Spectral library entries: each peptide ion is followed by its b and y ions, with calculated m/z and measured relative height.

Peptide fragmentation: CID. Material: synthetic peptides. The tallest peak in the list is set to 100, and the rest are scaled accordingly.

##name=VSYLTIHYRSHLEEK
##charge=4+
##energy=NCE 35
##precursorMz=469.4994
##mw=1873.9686
Mass	Int.	label
138.581	1	y2^2
147.113	1	y1
187.108	5	b2
203.103	1	y3^2
219.118	1	y5^3
248.129	1	y6^3
276.155	3	y2
300.163	1	y7^3
328.174	1	y5^2
350.171	1	b3
371.690	1	y6^2
378.542	1	b9^3
400.204	2	y9^3
405.198	1	y3
407.552	1	b10^3
407.727	1	b7^2
449.741	1	y7^2
453.239	1	b11^3
463.255	10	b4
489.258	1	b8^2
490.933	1	b12^3
509.276	11	y12^3
518.282	1	y4
531.272	2	y8^2
533.947	5	b13^3
563.630	100	y13^3
567.309	1	b9^2
592.641	98	y14^3
599.802	3	y9^2
610.825	2	b10^2
655.341	1	y5
656.344	2	y10^2
677.387	1	b6
679.354	1	b11^2
706.868	12	y11^2
742.373	1	y6
763.410	10	y12^2
800.418	1	b13^2
814.446	1	b7
888.457	1	y14^2
898.474	1	y7
1198.596	1	y9
$$$$

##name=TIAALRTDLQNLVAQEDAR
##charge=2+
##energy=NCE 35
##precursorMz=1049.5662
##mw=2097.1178
Mass	Int.	label
357.213	1	b4
361.183	3	y3
470.297	1	b5
478.282	1	b9^2
490.226	1	y4
508.262	1	y9^2
542.311	1	b10^2
572.291	1	y10^2
599.333	3	b11^2
618.284	2	y5
626.398	5	b6
628.833	1	y11^2
655.875	4	b12^2
686.347	2	y12^2
689.321	13	y6
705.409	3	b13^2
727.446	3	b7
736.871	2	y13^2
788.390	8	y7
814.921	3	y14^2
842.473	64	b8
869.478	2	b16^2
871.463	3	y15^2
901.474	5	y8
906.982	3	y16^2
942.500	6	y17^2
955.557	7	b9
962.510	4	b18^2
999.042	7	y18^2
1015.517	18	y9
1083.616	7	b10
1143.575	7	y10
1197.659	6	b11
1256.659	79	y11
1310.743	10	b12
1371.686	9	y12
1409.811	19	b13
1472.734	13	y13
1480.848	10	b14
1608.907	3	b15
1628.835	1	y14
1737.949	9	b16
1741.919	1	y15
1812.956	1	y16
1852.976	100	b17
1924.013	9	b18
$$$$

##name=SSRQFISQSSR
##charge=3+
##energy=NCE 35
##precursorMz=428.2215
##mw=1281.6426
Mass	Int.	label
175.071	1	b2
175.095	1	y3^2
175.119	1	y1
230.119	3	b4^2
239.124	2	y4^2
262.151	7	y2
282.640	25	y5^2
303.653	6	b5^2
331.172	2	b3
339.182	4	y6^2
349.183	26	y3
360.195	44	b6^2
403.711	16	b7^2
412.717	3	y7^2
459.231	9	b4
467.741	11	b8^2
476.746	1	y8^2
477.242	23	y4
511.257	5	b9^2
554.773	3	b10^2
554.797	3	y9^2
564.274	100	y5
598.313	1	y10^2
606.299	11	b5
677.358	3	y6
719.383	19	b6
806.416	2	b7
824.426	1	y7
934.474	1	b8
$$$$

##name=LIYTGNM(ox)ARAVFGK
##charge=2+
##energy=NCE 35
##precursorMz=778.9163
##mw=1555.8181
Mass	Int.	label
227.175	2	b2
351.203	32	y3
390.239	4	b3
448.245	1	y8^2
450.271	4	y4
491.286	3	b4
505.266	1	y9^2
521.308	7	y5
533.777	6	y10^2
548.308	3	b5
554.284	5	b10^2
584.301	22	y11^2
603.819	2	b11^2
662.351	3	b6
665.832	100	y12^2
677.353	14	b12^2
677.409	14	y6
705.864	6	b13^2
722.374	13	y13^2
748.446	27	y7
809.386	1	b7
880.423	1	b8
895.482	5	y8
1009.525	7	y9
1036.524	7	b9
1066.546	19	y10
1107.562	6	b10
1167.594	16	y11
1206.630	41	b11
1330.657	13	y12
1353.698	21	b12
1410.720	8	b13
$$$$

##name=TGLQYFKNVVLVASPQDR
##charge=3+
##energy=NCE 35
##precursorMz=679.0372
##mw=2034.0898
Mass	Int.	label
258.132	1	y4^2
272.160	1	b3
290.146	1	y2
337.167	1	y6^2
386.701	2	y7^2
400.219	4	b4
418.204	1	y3
443.243	5	y8^2
476.748	1	b8^2
515.257	42	y4
526.282	15	b9^2
542.311	1	y10^2
563.282	4	b5
575.816	36	b10^2
599.333	1	y11^2
602.289	77	y5
632.358	81	b11^2
673.326	39	y6
710.351	10	b6
717.411	100	b13^2
736.915	1	y13^2
760.927	48	b14^2
772.395	28	y7
809.454	1	b15^2
818.446	2	y14^2
838.446	4	b7
873.483	2	b16^2
882.476	1	y15^2
885.479	18	y8
930.996	3	b17^2
952.489	3	b8
967.528	1	y17^2
984.547	2	y9
1051.557	4	b9
1083.616	1	y10
1150.625	9	b10
1263.710	3	b11
1362.778	1	b12
1433.815	1	b13
1520.847	1	b14
$$$$

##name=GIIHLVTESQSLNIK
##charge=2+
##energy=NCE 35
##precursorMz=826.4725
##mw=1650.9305
Mass	Int.	label
260.197	1	y2
284.197	2	b3
374.240	16	y3
395.227	2	y7^2
421.256	20	b4
432.253	1	b8^2
487.324	6	y4
510.272	1	y9^2
534.340	60	b5
559.806	2	y10^2
574.356	18	y5
583.314	3	b11^2
616.348	3	y11^2
633.408	56	b6
639.856	6	b12^2
684.878	88	y12^2
696.878	8	b13^2
702.414	14	y6
734.456	20	b7
741.420	31	y13^2
753.420	31	b14^2
789.446	39	y7
863.499	20	b8
918.489	29	y8
950.531	8	b9
1019.537	85	y9
1078.589	12	b10
1118.605	100	y10
1165.621	11	b11
1231.689	36	y11
1278.705	10	b12
1368.748	12	y12
1392.748	6	b13
1481.832	1	y13
1505.832	12	b14
$$$$

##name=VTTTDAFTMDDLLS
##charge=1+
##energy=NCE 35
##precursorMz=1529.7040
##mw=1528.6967
Mass	Int.	label
447.245	1	y4
518.246	3	b5
562.272	1	y5
589.283	1	b6
693.312	1	y6
736.351	3	b7
794.360	8	y7
837.399	4	b8
941.428	2	y8
968.439	5	b9
1012.466	5	y9
1083.466	12	b10
1127.493	1	y10
1198.493	23	b11
1228.540	1	y11
1311.577	56	b12
1329.588	4	y12
1424.661	100	b13
1430.635	1	y13
$$$$

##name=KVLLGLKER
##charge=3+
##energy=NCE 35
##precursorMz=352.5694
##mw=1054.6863
Mass	Int.	label
152.584	1	y2^2
171.131	1	b3^2
175.119	10	y1
216.632	3	y3^2
228.171	1	b2
256.184	1	b5^2
273.174	1	y4^2
301.685	4	y5^2
304.162	6	y2
312.726	1	b6^2
341.255	7	b3
358.227	7	y6^2
376.773	1	b7^2
414.769	51	y7^2
432.257	13	y3
441.295	3	b8^2
454.339	1	b4
464.303	100	y8^2
511.360	1	b5
545.341	1	y4
602.362	4	y5
624.444	1	b6
715.446	3	y6
752.539	1	b7
828.530	1	y7
$$$$

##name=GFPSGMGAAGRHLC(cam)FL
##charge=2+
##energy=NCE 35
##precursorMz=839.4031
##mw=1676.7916
Mass	Int.	label
279.170	1	y2
302.150	1	b3
389.182	1	b4
439.201	4	y3
446.203	1	b5
487.255	1	y8^2
495.235	1	b11^2
551.285	2	y10^2
552.285	3	y4
577.244	16	b6
616.805	3	y11^2
620.306	5	b13^2
634.265	2	b7
645.316	5	y12^2
688.832	3	y13^2
689.344	5	y5
700.322	23	b14^2
705.302	2	b8
737.358	100	y14^2
773.856	29	b15^2
776.340	4	b9
810.892	12	y15^2
833.361	1	b10
845.445	1	y6
902.466	9	y7
973.504	9	y8
989.462	5	b11
1044.541	4	y9
1101.562	13	y10
1126.521	4	b12
1232.603	2	y11
1239.605	9	b13
1289.624	2	y12
1376.656	2	y13
1399.636	1	b14
1473.709	2	y14
1546.704	1	b15
$$$$